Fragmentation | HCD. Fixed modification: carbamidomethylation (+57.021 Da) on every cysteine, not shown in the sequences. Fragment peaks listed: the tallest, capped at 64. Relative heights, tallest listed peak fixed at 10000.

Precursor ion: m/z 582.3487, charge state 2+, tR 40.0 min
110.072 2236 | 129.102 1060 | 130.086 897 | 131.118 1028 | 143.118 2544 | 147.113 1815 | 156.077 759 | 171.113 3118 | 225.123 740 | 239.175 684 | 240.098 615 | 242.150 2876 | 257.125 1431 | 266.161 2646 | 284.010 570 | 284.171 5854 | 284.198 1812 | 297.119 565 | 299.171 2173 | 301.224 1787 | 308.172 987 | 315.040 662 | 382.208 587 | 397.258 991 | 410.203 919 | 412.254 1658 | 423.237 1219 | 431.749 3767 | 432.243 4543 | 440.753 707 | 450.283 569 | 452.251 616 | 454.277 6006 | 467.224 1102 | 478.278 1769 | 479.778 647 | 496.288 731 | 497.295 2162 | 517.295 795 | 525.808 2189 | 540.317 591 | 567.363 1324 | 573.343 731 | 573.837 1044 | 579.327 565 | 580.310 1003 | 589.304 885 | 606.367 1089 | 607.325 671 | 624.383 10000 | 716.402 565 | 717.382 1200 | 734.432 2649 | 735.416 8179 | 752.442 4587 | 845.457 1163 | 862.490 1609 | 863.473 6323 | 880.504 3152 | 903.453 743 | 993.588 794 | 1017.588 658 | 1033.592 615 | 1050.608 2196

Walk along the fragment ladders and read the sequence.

With a charge of 2+, the precursor at m/z 582.3487 amounts to 1162.683 Da as a neutral molecule.

y ions read from the C-terminal end; the starting point is water plus a proton (19.018):
y1 147.113: +128.095 = K
y2 284.171: +137.058 = H
y3 397.258: +113.087 = L/I
y4 454.277: +57.019 = G
y5 567.363: +113.086 = L/I
y6 624.383: +57.020 = G
y7 752.442: +128.059 = Q
y8 880.504: +128.062 = Q
y9 993.588: +113.084 = L/I
y10 1050.608: +57.020 = G
From the final y ion to the whole peptide (MH+): 113.08 = L/I

Here is the b series, read from the N-terminus and starting from a proton (1.007):
b2 171.113: +170.106 = a gap that fits A + V, or G + L/I (order open)
b3 284.198: +113.085 = L/I
b4 412.254: +128.056 = Q
b5 540.317: +128.063 = Q
b(n) 1017.588: +477.271 = a gap, left open
The gap from the last b ion to the whole peptide (MH+, less water) is 128.09, which corresponds to K

The matching sequence is LGLQQGIGLHK, which has a calculated mass of 1162.682 Da. These steps cannot tell L from I.

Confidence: 0.99
Ion assignments:
147.113 → y1
284.171 → y2
397.258 → y3
454.277 → y4
567.363 → y5
624.383 → y6
752.442 → y7
880.504 → y8
440.753 → y8^2
993.588 → y9
497.295 → y9^2
1050.608 → y10
525.808 → y10^2
171.113 → b2
284.198 → b3
412.254 → b4
540.317 → b5
1017.588 → b10
129.102 → y1-H2O
130.086 → y1-NH3
266.161 → y2-H2O
735.416 → y7-NH3
863.473 → y8-NH3
432.243 → y8-NH3^2
1033.592 → y10-NH3
517.295 → y10-NH3^2
579.327 → b6-H2O
580.310 → b6-NH3
143.118 → a2
573.343 → parent-H2O^2
573.837 → parent-NH3^2
242.150 → LQ internal
257.125 → QQ internal
299.171 → GLQ internal
308.172 → GLH internal
110.072 → Imm-H